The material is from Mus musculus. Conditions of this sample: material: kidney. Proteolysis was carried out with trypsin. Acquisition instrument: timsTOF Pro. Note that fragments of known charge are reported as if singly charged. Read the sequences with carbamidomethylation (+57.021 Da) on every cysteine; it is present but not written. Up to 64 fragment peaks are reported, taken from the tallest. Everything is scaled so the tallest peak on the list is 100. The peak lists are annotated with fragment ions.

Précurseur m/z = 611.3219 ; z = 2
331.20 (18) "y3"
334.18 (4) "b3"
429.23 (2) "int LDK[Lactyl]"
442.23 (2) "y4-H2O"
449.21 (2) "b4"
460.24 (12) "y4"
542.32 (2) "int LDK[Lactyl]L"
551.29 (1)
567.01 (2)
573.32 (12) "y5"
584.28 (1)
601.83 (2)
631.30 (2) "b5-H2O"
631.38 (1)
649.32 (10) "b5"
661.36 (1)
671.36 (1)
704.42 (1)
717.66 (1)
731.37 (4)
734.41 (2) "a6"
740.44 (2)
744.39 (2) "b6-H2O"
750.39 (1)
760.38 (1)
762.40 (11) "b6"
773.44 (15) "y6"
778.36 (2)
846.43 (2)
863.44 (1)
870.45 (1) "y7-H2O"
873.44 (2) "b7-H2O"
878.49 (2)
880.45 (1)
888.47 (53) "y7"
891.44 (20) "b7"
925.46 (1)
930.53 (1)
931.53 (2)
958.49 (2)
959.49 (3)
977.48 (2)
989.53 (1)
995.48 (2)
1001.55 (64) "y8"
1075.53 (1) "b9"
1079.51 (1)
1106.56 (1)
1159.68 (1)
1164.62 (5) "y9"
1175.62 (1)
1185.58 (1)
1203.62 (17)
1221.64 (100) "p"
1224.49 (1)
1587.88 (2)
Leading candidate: GYLDK[Lactyl]LEPSK - 0.90
Modified residues: lactylation on K5
Chemical formula: C55H88N12O19
Monoisotopic mass: 1220.6289 Da
Precursor mass error: +0.3 ppm
Share of listed intensity explained: 84%
Bond coverage: 8 of 9
Organism: Mus musculus